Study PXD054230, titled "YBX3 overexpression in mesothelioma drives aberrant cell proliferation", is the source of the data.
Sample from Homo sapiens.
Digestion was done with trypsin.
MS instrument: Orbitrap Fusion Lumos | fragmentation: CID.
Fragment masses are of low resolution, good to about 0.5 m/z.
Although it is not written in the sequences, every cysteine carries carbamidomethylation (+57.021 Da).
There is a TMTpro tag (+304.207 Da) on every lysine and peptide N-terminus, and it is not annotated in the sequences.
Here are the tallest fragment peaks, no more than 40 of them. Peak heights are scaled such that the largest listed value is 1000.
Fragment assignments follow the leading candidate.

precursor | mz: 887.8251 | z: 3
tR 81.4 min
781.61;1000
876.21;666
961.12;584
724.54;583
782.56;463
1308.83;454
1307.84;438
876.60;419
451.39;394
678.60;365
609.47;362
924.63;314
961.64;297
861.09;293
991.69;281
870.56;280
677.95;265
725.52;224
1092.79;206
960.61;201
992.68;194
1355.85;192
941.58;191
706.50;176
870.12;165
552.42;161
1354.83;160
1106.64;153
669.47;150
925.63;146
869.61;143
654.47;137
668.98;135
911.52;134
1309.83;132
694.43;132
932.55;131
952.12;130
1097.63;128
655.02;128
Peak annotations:
451.39	y1
552.42	y2
609.47	y3
724.54	y4
924.63	y6
1354.83	y10
677.95	y10^2+
781.61	b4
991.69	b6
1092.79	b7
1307.84	b10
869.61	b14^2+
706.50	y4-H2O
668.98	y10-H2O^2+
960.61	b16-H2O^2+
654.47	a3 or b10^2+
725.52	y4 isotope
782.56	b4 isotope
925.63	y6 isotope
992.68	b6 isotope
Putative peptide: ITYVPITGGTPSM[+15.9949]VTVDGTK
Posterior probability: 0.90
Molecular formula: C106[13C]14H199N23[15N]4O37S | Precursor error: -2.2 ppm | Matched intensity: 54% | Bond coverage: 9 of 19 | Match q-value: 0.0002 | Source protein: Tenascin (TNC, P24821) | Residues: 1742-1761 | Organism: Homo sapiens | Residues whose order the peaks leave open: I1-V4, P5-I6, G8-T10, P11-V14, T15-V16